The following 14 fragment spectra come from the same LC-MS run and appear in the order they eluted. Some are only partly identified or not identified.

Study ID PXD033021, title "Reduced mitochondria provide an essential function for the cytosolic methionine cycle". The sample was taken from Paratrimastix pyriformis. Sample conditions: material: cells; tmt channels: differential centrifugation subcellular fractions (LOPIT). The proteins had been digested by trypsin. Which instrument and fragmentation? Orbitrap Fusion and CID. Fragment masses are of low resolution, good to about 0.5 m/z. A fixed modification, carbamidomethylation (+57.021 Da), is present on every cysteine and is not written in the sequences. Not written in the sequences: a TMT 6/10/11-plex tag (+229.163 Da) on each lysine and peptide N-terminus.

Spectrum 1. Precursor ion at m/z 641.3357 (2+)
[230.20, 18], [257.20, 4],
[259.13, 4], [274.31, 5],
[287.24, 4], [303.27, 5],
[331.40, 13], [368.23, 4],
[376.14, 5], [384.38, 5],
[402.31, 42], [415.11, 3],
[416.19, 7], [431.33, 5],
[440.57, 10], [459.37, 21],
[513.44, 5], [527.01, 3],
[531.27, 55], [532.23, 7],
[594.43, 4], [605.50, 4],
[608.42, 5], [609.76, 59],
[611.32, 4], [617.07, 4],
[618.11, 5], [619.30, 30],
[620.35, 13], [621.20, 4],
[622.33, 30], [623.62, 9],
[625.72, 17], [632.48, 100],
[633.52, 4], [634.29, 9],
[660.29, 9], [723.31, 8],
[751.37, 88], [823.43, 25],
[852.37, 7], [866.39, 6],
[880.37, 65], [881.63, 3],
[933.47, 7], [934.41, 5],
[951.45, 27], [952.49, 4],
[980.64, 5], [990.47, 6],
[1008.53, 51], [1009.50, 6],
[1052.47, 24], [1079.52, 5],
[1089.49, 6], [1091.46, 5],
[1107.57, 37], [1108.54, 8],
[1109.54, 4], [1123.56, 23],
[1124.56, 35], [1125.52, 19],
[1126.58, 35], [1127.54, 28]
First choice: TQYEEQVR
Confidence: confident
Theoretical neutral mass: 1280.6564 Da
Taxon: Paratrimastix pyriformis
Assignments: 274.31 y(2), 402.31 y(3), 531.27 y(4), 660.29 y(5), 823.43 y(6), 951.45 y(7), 459.37 b(2), 622.33 b(3), 751.37 b(4), 880.37 b(5), 1008.53 b(6), 1107.57 b(7), 933.47 y(7)-H2O, 990.47 b(6)-H2O, 1089.49 b(7)-H2O, 303.27 a(1), 431.33 a(2), 594.43 a(3), 632.48 prec-H2O++, 532.23 y(4) 13C, 952.49 y(7) 13C, 1009.50 b(6) 13C, 1108.54 b(7) 13C

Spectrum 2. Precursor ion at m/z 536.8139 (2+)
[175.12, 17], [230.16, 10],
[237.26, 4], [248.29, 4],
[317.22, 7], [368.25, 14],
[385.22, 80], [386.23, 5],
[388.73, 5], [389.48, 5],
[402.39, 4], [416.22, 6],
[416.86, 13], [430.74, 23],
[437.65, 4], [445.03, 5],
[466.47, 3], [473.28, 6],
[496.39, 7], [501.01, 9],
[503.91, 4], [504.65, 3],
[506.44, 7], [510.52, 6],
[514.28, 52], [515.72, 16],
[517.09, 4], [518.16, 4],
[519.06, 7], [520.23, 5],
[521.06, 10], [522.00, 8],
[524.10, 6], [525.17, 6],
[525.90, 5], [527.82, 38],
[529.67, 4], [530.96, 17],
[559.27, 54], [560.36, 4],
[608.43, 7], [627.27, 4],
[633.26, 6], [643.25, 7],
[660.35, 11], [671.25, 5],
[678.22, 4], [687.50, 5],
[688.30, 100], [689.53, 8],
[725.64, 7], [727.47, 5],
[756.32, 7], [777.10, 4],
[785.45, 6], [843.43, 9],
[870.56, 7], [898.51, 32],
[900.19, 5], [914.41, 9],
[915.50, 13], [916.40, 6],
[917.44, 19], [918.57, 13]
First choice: SLEEPLR
Confidence: possible
Competing matches: SIEEPLR - possible
These differ only by I and L, which have the same mass.
Assignments for the first candidate: 175.12 y(1), 385.22 y(3), 514.28 y(4), 643.25 y(5), 756.32 y(6), 317.22 b(1), 559.27 b(3), 688.30 b(4), 785.45 b(5), 898.51 b(6), 368.25 y(3)-NH3, 660.35 a(4), 527.82 prec-H2O++, 386.23 y(3) 13C, 560.36 b(3) 13C

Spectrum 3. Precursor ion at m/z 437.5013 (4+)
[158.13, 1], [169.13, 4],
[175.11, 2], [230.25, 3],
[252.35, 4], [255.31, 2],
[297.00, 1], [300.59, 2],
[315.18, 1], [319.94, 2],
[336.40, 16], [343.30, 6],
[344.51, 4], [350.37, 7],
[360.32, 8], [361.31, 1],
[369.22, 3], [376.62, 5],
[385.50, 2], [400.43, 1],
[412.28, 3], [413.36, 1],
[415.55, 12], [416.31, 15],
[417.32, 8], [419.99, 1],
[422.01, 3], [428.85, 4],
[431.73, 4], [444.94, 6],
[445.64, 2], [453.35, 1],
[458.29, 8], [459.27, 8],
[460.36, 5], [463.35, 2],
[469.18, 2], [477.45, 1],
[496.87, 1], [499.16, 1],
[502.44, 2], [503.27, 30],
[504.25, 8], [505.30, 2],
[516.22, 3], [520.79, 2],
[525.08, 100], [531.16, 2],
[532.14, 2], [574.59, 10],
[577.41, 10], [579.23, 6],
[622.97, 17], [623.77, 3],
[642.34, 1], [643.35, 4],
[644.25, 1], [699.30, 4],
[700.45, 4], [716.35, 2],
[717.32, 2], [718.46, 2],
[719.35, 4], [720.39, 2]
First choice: ICPVCHILRPPR
Confidence: confident
Theoretical neutral mass: 1745.9748 Da
Taxon: Paratrimastix pyriformis
Assignments: 369.22 y(3), 444.94 y(7)++, 574.59 y(9)++, 622.97 y(10)++, 415.55 y(10)+++, 343.30 b(1), 503.27 b(2), 699.30 b(4), 504.25 b(2) 13C

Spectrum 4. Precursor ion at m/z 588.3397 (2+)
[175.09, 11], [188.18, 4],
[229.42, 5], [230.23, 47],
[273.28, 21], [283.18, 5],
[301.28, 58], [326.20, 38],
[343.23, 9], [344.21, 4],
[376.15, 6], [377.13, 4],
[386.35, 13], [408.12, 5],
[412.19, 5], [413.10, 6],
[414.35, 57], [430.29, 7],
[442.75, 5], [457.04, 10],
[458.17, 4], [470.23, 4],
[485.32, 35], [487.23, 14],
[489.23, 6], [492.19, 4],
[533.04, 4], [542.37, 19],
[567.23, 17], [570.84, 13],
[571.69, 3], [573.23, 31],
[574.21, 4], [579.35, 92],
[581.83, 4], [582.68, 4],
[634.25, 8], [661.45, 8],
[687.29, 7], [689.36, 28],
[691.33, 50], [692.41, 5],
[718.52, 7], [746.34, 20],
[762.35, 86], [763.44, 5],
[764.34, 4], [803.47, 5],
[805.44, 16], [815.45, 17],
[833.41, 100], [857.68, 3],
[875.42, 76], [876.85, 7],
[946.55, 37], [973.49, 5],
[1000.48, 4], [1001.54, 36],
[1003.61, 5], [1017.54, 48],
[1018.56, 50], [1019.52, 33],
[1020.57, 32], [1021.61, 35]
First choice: AIAGFGSPAR
Confidence: confident
Theoretical neutral mass: 1174.6661 Da
Taxon: Paratrimastix pyriformis
Assignments: 175.09 y(1), 343.23 y(3), 430.29 y(4), 487.23 y(5), 634.25 y(6), 691.33 y(7), 762.35 y(8), 875.42 y(9), 301.28 b(1), 414.35 b(2), 485.32 b(3), 542.37 b(4), 689.36 b(5), 746.34 b(6), 833.41 b(7), 1001.54 b(9), 326.20 y(3)-NH3, 412.19 y(4)-H2O, 413.10 y(4)-NH3, 470.23 y(5)-NH3, 815.45 b(7)-H2O, 273.28 a(1), 386.35 a(2), 661.45 a(5), 718.52 a(6), 805.44 a(7), 579.35 prec-H2O++, 692.41 y(7) 13C, 763.44 y(8) 13C

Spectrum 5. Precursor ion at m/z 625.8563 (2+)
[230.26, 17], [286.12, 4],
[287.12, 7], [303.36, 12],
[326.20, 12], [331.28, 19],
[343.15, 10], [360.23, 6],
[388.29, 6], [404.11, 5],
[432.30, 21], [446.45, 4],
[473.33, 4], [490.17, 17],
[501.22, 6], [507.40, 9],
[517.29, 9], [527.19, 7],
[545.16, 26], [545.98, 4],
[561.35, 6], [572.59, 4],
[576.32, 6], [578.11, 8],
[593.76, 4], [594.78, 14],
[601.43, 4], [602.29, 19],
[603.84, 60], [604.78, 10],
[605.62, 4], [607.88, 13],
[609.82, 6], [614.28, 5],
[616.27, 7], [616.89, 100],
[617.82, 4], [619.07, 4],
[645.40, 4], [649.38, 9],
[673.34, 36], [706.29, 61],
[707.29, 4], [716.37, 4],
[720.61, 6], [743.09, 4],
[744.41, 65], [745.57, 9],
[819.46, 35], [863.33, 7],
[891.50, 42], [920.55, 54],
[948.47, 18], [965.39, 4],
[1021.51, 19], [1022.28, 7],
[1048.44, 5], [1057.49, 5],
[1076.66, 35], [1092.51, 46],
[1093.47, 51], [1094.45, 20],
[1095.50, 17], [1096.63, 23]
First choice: TTLGAAFGQR
Confidence: confident
Theoretical neutral mass: 1249.6982 Da
Taxon: Paratrimastix pyriformis
Assignments: 360.23 y(3), 507.40 y(4), 649.38 y(6), 706.29 y(7), 819.46 y(8), 920.55 y(9), 331.28 b(1), 432.30 b(2), 545.16 b(3), 602.29 b(4), 673.34 b(5), 744.41 b(6), 891.50 b(7), 948.47 b(8), 1076.66 b(9), 286.12 y(2)-NH3, 343.15 y(3)-NH3, 490.17 y(4)-NH3, 561.35 y(5)-NH3, 527.19 b(3)-H2O, 404.11 a(2), 517.29 a(3), 645.40 a(5), 303.36 y(2) or a(1), 616.89 prec-H2O++, 545.98 b(3) 13C, 707.29 y(7) 13C, 745.57 b(6) 13C

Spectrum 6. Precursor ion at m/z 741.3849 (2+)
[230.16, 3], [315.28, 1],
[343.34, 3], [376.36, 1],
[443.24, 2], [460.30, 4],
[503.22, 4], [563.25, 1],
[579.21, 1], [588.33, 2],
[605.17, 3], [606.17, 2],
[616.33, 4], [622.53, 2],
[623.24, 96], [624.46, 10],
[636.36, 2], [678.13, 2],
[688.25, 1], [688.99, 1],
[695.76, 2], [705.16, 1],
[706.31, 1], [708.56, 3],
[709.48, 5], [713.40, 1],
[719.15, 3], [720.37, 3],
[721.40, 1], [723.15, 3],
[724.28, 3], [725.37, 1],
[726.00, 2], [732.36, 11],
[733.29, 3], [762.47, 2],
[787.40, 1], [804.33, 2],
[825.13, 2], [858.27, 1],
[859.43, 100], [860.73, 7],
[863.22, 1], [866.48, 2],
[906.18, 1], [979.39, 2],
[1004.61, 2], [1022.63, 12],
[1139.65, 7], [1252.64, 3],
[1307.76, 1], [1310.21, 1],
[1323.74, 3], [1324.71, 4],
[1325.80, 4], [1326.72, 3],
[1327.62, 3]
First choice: LCLQDYPSTR
Confidence: confident
Theoretical neutral mass: 1480.7547 Da
Assignments: 460.30 y(4), 623.24 y(5), 979.39 y(8), 1139.65 y(9), 343.34 b(1), 503.22 b(2), 616.33 b(3), 859.43 b(5), 1022.63 b(6), 443.24 y(4)-NH3, 605.17 y(5)-H2O, 732.36 prec-H2O++

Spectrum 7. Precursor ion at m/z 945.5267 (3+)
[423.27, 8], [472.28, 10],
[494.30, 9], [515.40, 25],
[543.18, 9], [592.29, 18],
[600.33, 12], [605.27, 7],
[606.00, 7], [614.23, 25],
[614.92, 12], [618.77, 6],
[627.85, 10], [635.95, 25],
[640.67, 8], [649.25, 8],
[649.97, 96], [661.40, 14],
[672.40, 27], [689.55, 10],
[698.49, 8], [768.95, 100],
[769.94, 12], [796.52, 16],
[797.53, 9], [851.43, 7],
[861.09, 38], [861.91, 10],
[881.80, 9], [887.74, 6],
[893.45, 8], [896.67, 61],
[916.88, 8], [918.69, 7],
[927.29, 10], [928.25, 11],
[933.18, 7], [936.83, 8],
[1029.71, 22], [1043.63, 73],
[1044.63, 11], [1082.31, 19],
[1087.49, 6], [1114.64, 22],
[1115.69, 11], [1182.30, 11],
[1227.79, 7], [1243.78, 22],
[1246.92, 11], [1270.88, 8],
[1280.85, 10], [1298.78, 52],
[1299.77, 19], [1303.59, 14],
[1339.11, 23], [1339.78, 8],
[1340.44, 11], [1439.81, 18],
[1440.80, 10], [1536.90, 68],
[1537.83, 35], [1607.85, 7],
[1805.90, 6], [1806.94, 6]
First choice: LEAEKPTAPPVEAPGVEQLGSTR
Confidence: confident
Theoretical neutral mass: 2833.5591 Da
Taxon: Paratrimastix pyriformis
Assignments: 661.40 y(6), 1043.63 y(10), 1114.64 y(11), 1243.78 y(12), 1439.81 y(14), 1536.90 y(15), 768.95 y(15)++, 1607.85 y(16), 1805.90 y(18), 1082.31 y(19)++, 1182.30 y(21)++, 1246.92 y(22)++, 472.28 b(2), 672.40 b(4), 1029.71 b(5), 1227.79 b(7), 1298.78 b(8), 649.97 b(8)++, 698.49 b(9)++, 796.52 b(11)++, 861.09 b(12)++, 896.67 b(13)++, 1087.49 b(17)++, 887.74 b(13)-H2O++, 1270.88 a(8), 515.40 a(3) or b(5)++, 1044.63 y(10) 13C, 1115.69 y(11) 13C, 1299.77 b(8) 13C, 1440.80 y(14) 13C, 1537.83 y(15) 13C, 1806.94 y(18) 13C

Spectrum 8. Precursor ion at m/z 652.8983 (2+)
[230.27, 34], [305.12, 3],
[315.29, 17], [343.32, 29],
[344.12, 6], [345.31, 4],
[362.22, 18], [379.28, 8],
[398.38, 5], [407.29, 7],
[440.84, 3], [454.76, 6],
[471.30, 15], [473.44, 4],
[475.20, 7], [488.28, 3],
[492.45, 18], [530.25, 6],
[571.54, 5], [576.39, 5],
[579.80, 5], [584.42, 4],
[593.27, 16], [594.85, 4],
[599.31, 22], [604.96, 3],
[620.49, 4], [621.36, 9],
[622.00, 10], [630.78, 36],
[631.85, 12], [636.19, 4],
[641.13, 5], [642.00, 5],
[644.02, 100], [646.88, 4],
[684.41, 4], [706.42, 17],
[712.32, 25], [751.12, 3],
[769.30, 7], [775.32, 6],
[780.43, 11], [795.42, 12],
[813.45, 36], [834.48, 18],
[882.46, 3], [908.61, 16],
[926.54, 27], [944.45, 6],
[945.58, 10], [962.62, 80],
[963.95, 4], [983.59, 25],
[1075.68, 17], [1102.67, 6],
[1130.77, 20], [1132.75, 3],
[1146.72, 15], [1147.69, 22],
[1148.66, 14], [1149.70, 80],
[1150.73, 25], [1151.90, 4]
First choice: IQQLTIGFR
Confidence: confident
Theoretical neutral mass: 1303.7815 Da
Taxon: Paratrimastix pyriformis
Assignments: 379.28 y(3), 492.45 y(4), 593.27 y(5), 706.42 y(6), 834.48 y(7), 962.62 y(8), 343.32 b(1), 471.30 b(2), 599.31 b(3), 712.32 b(4), 813.45 b(5), 926.54 b(6), 983.59 b(7), 1130.77 b(8), 305.12 y(2)-NH3, 362.22 y(3)-NH3, 475.20 y(4)-NH3, 576.39 y(5)-NH3, 944.45 y(8)-H2O, 945.58 y(8)-NH3, 795.42 b(5)-H2O, 908.61 b(6)-H2O, 315.29 a(1), 571.54 a(3), 684.41 a(4), 1102.67 a(8), 644.02 prec-H2O++

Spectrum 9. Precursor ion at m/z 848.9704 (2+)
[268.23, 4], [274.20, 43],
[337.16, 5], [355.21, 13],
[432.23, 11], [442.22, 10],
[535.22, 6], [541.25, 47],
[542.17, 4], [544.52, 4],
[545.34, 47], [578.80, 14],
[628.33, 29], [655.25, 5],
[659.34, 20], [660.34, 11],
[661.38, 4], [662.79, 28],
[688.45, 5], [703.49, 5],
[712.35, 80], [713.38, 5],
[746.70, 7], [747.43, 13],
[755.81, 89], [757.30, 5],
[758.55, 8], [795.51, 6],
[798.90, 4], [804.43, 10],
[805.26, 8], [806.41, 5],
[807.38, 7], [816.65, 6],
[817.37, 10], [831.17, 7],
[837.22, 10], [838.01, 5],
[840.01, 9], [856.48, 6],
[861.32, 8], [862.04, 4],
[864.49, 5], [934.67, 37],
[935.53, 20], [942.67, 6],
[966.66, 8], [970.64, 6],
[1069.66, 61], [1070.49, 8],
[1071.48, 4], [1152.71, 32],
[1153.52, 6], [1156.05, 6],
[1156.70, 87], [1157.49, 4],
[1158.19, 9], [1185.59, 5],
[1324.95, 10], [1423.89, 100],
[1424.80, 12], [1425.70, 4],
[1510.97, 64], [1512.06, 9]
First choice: SDIPLTNVSPAVSPA
Confidence: confident
Theoretical neutral mass: 1695.9246 Da
Taxon: Paratrimastix pyriformis
Assignments: 274.20 y(3), 541.25 y(6), 628.33 y(7), 1152.71 y(12), 432.23 b(2), 545.34 b(3), 856.48 b(6), 970.64 b(7), 1069.66 b(8), 1156.70 b(9), 1324.95 b(11), 1423.89 b(12), 1510.97 b(13), 355.21 y(4)-H2O, 840.01 prec-H2O++, 542.17 y(6) 13C, 1070.49 b(8) 13C, 1153.52 y(12) 13C, 1424.80 b(12) 13C, 1512.06 b(13) 13C

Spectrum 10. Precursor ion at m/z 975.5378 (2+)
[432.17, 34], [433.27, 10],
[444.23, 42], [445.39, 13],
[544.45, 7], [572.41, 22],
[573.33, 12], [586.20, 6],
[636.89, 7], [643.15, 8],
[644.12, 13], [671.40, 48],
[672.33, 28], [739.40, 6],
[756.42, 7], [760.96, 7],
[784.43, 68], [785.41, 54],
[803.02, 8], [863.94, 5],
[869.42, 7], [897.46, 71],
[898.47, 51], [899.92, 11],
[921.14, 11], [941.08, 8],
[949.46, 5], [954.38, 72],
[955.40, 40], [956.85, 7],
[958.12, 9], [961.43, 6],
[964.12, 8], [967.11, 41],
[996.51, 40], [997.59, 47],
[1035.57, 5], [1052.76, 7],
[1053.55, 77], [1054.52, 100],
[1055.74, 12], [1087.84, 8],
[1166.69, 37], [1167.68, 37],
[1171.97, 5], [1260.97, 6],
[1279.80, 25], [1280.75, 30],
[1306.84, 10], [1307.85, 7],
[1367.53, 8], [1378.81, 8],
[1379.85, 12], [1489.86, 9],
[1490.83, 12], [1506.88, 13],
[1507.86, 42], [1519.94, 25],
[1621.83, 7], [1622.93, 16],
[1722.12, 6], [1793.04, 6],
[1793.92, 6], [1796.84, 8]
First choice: VDQVIIGPPGTPDAWR
Confidence: confident
Theoretical neutral mass: 1949.0574 Da
Taxon: Paratrimastix pyriformis
Assignments: 432.17 y(3), 644.12 y(5), 996.51 y(9), 1053.55 y(10), 1166.69 y(11), 1279.80 y(12), 1378.81 y(13), 1506.88 y(14), 1621.83 y(15), 444.23 b(2), 572.41 b(3), 671.40 b(4), 784.43 b(5), 897.46 b(6), 954.38 b(7), 1306.84 b(11), 1035.57 y(10)-H2O, 1489.86 y(14)-NH3, 544.45 a(3), 756.42 a(5), 869.42 a(6), 1490.83 a(13), 433.27 y(3) 13C, 445.39 b(2) 13C, 898.47 b(6) 13C, 955.40 b(7) 13C, 1307.85 b(11) 13C

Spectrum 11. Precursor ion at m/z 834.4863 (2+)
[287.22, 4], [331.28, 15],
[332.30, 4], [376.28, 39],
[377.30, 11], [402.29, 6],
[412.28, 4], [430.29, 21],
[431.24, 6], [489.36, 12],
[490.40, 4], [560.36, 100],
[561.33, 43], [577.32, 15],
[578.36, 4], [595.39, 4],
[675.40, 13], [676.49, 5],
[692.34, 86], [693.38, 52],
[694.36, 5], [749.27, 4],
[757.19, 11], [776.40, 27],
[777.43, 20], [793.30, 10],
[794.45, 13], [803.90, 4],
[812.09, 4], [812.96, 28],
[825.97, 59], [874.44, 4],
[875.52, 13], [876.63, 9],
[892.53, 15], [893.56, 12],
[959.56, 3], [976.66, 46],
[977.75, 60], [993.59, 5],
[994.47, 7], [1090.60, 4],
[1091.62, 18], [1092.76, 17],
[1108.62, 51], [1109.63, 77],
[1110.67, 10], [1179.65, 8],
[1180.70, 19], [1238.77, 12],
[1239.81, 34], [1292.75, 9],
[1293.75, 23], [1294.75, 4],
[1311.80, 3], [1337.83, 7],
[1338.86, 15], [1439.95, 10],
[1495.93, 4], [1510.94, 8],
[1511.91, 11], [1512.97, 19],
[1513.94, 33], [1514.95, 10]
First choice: TVFDTVTDAIK
Confidence: confident
Theoretical neutral mass: 1666.9547 Da
Taxon: Paratrimastix pyriformis
Assignments: 376.28 y(1), 489.36 y(2), 560.36 y(3), 675.40 y(4), 776.40 y(5), 875.52 y(6), 976.66 y(7), 1091.62 y(8), 1238.77 y(9), 1337.83 y(10), 331.28 b(1), 430.29 b(2), 577.32 b(3), 692.34 b(4), 793.30 b(5), 892.53 b(6), 993.59 b(7), 1108.62 b(8), 1179.65 b(9), 1292.75 b(10), 959.56 y(7)-NH3, 412.28 b(2)-H2O, 874.44 b(6)-H2O, 1090.60 b(8)-H2O, 402.29 a(2), 825.97 prec-H2O++, 377.30 y(1) 13C, 431.24 b(2) 13C, 490.40 y(2) 13C, 561.33 y(3) 13C, 578.36 b(3) 13C, 676.49 y(4) 13C, 876.63 y(6) 13C

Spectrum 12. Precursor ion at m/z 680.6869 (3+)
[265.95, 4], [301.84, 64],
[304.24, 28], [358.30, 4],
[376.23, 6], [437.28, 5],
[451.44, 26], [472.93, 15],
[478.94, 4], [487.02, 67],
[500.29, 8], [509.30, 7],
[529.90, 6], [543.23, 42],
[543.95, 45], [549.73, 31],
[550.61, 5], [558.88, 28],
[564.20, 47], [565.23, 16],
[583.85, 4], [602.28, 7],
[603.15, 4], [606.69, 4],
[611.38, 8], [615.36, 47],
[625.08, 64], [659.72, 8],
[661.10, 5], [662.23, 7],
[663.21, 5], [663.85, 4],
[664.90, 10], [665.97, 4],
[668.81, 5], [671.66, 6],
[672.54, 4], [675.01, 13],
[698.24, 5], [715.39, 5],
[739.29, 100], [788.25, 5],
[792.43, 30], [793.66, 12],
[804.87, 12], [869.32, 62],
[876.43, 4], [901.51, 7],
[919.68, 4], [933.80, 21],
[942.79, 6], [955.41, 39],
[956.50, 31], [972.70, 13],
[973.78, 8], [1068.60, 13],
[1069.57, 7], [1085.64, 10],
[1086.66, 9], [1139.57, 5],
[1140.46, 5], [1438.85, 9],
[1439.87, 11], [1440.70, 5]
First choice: RTDLWAIYLDMEER
Confidence: confident
Theoretical neutral mass: 2039.0349 Da
Taxon: Paratrimastix pyriformis
Assignments: 304.24 y(2), 564.20 y(4), 792.43 y(6), 955.41 y(7), 1068.60 y(8), 1139.57 y(9), 1438.85 y(11), 602.28 b(3), 301.84 b(3)++, 715.39 b(4), 901.51 b(5), 451.44 b(5)++, 972.70 b(6), 487.02 b(6)++, 1085.64 b(7), 543.23 b(7)++, 625.08 b(8)++, 739.29 b(10)++, 804.87 b(11)++, 869.32 b(12)++, 933.80 b(13)++, 662.23 y(5)-NH3, 675.01 prec-H2O+++, 565.23 y(4) 13C, 973.78 b(6) 13C, 1069.57 y(8) 13C

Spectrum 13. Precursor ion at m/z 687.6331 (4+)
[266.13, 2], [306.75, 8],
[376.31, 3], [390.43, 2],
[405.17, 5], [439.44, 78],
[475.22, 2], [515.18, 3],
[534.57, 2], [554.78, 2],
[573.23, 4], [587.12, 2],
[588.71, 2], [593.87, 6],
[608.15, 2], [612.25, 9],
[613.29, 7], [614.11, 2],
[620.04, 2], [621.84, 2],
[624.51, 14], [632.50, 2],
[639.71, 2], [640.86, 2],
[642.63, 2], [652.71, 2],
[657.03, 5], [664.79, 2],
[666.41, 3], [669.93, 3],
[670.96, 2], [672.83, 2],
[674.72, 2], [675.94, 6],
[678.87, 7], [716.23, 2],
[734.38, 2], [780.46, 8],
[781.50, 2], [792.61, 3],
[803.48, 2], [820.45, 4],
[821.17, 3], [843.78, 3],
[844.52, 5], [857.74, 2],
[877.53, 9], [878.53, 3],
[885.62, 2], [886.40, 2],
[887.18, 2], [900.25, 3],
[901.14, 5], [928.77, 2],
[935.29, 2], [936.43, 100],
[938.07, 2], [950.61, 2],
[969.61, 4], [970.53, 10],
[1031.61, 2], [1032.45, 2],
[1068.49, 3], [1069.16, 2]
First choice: ETLLYQMGLAEAHLAPPAPGGLLR
Confidence: probable
Theoretical neutral mass: 2746.5043 Da
Taxon: Paratrimastix pyriformis
Assignments: 515.18 y(5), 612.25 y(6), 780.46 y(8), 877.53 y(9), 439.44 y(9)++, 820.45 y(17)++, 1031.61 y(20)++, 573.23 b(3), 936.43 b(15)++, 1068.49 b(18)++, 781.50 y(8) 13C, 878.53 y(9) 13C

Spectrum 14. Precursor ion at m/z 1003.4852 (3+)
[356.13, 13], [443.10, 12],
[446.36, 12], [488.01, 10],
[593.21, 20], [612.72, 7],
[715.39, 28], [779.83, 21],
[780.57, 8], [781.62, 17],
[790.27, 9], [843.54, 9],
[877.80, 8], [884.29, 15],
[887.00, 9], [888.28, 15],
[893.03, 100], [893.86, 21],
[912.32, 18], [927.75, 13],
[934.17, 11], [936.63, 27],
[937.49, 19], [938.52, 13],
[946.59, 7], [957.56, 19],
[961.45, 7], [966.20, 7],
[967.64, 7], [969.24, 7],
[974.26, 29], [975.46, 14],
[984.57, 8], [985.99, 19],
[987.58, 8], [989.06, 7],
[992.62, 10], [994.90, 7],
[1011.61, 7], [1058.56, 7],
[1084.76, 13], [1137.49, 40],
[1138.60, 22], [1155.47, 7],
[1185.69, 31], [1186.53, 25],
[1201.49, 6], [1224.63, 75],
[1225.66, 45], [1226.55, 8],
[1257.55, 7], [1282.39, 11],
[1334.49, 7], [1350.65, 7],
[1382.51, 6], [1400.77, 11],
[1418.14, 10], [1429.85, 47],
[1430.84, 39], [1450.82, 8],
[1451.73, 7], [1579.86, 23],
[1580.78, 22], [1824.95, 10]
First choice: GIADAEGMYSPEEPFPSLEEAIEAAR
Confidence: probable
Theoretical neutral mass: 3007.4324 Da
Assignments: 446.36 y(4), 888.28 y(8), 1185.69 y(11), 1429.85 y(13), 715.39 y(13)++, 779.83 y(14)++, 893.03 y(16)++, 936.63 y(17)++, 843.54 b(7), 488.01 b(8)++, 1137.49 b(9), 1224.63 b(10), 1450.82 b(12), 1579.86 b(13), 790.27 b(13)++, 912.32 b(15)++, 961.45 b(16)++, 1282.39 b(22)++, 1382.51 b(24)++, 1418.14 b(25)++, 984.57 y(9)-NH3, 781.62 b(13)-H2O++, 946.59 a(8), 1138.60 b(9) 13C, 1186.53 y(11) 13C, 1430.84 y(13) 13C, 1451.73 b(12) 13C, 1580.78 b(13) 13C